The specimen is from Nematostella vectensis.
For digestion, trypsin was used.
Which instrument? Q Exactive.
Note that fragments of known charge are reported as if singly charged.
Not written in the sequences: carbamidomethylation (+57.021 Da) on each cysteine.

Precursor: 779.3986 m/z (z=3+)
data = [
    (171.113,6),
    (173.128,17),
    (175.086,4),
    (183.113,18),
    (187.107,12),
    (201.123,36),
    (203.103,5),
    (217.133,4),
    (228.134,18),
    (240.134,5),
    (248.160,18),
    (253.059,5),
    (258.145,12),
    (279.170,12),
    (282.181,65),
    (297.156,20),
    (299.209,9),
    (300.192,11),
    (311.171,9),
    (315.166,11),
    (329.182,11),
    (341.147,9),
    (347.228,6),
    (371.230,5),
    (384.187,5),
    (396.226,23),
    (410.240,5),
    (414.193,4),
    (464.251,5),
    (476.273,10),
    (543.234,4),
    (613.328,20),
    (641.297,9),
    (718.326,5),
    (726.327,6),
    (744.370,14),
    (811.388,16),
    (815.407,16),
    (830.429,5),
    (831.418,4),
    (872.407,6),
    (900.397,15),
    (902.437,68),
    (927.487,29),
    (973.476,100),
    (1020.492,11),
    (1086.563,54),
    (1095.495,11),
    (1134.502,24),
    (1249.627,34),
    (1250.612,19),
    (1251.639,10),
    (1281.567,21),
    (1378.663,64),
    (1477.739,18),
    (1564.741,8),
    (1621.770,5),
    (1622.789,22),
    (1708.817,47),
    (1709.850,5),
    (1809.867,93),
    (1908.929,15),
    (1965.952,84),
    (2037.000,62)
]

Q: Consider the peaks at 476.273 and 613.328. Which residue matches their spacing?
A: Subtraction gives 137.055, which matches the residue mass of histidine (H) (137.059).

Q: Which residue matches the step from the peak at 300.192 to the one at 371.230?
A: It works out to 71.038, which fits alanine (A) (residue mass 71.037).

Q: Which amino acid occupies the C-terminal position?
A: It is lysine (K).

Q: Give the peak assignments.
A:
y(2) 248.160
y(3) 347.228
y(4) 476.273
y(5) 613.328
y(6) 744.370
y(7) 815.407
y(8) 902.437
y(9) 973.476
y(10) 1086.563
y(11) 1249.627
y(12) 1378.663
y(13) 1477.739
y(15) 1621.770
y(15)^2 811.388
y(16) 1708.817
y(17) 1809.867
y(18) 1908.929
y(19) 1965.952
y(20) 2037.000
b(2) 201.123
b(3) 300.192
b(4) 371.230
b(13) 1250.612
b(2)-H2O 183.113
b(3)-H2O 282.181
b(5)-H2O 410.240
a(2) 173.128
internal-VA 171.113
internal-SV 187.107
internal-VAG 228.134
internal-SVA-H2O 240.134
internal-SVA 258.145
internal-SVAG 315.166
internal-AGVT 329.182

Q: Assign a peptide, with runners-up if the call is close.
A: ISVAGVTSGSVEYLASAMHEVTK, probability 99%

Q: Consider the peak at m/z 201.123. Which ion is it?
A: The signal at m/z 201.123 corresponds to b(2), namely the first 2 residues (IS), charge 1+.

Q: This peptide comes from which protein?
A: Aspartate aminotransferase (NEMVEDRAFT_v1g86861, A7RMR5), residues 383 to 405.

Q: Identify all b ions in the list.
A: b2, b3, b4 and b13.